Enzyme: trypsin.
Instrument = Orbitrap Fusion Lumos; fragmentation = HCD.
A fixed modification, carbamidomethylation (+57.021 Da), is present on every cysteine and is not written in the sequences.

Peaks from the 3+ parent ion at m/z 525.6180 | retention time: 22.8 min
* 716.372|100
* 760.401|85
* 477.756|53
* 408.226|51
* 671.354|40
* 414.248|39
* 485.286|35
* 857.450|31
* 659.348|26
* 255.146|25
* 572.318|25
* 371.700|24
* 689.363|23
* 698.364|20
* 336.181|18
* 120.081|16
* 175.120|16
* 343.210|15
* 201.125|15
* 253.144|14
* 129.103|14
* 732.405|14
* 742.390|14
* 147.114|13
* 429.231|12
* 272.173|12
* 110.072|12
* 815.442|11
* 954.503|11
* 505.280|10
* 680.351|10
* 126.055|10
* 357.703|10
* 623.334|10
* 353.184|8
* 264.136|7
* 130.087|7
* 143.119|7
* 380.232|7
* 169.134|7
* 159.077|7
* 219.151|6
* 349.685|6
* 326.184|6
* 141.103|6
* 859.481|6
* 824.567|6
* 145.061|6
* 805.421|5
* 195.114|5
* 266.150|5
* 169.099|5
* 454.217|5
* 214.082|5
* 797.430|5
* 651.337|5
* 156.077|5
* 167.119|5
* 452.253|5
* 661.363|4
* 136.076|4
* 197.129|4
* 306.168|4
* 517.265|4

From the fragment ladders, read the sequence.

For precursor m/z 525.6180 and charge 3+: neutral mass 1573.832 Da.

In the y series, reading runs from the C-terminus and begins at water plus a proton (19.018):
y1 175.120: +156.102 = R
y2 272.173: +97.053 = P
y3 343.210: +71.037 = A
y4 414.248: +71.038 = A
y5 485.286: +71.038 = A
y6 572.318: +87.032 = S
y7 659.348: +87.030 = S
y8 716.372: +57.024 = G
y9 815.442: +99.070 = V
The gap from the last y ion to the whole peptide (MH+) is 759.40, which corresponds to a gap that this step does not resolve

For the b series, read from the N-terminus and start from a proton (1.007):
b2 195.114: +194.107 = a gap consistent with P + P
b3 266.150: +71.036 = A
b5 408.226: +142.076 = a gap consistent with A + A
b6 505.280: +97.054 = P
b8 689.363: +184.083 = a gap, perhaps P + S
b9 760.401: +71.038 = A

Putting the steps together: [gap 194.107]A[gap 142.076]P[gap 184.083]AVGSSAAAPR. This is not a full sequence.

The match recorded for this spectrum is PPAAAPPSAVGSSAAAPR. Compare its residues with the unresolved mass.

194.107 = PP (calculated 194.106)
142.076 = AA (calculated 142.074)
184.083 = PS (calculated 184.085)
Its calculated mass is 1573.821 Da, and the precursor gives 1573.832.

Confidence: almost certain
Fragment ions: 175.120 is y_1 | 272.173 is y_2 | 343.210 is y_3 | 414.248 is y_4 | 485.286 is y_5 | 572.318 is y_6 | 659.348 is y_7 | 716.372 is y_8 | 815.442 is y_9 | 195.114 is b_2 | 266.150 is b_3 | 408.226 is b_5 | 505.280 is b_6 | 689.363 is b_8 | 760.401 is b_9 | 255.146 is y_2-NH3 | 326.184 is y_3-NH3 | 698.364 is y_8-H2O | 349.685 is y_8-H2O^2 | 797.430 is y_9-H2O | 671.354 is b_8-H2O | 742.390 is b_9-H2O | 167.119 is a_2 | 380.232 is a_5 | 732.405 is a_9 | 141.103 is int. PA-CO | 145.061 is int. GS | 159.077 is int. SA | 169.099 is int. PA | 353.184 is int. APPS | 452.253 is int. PPSAV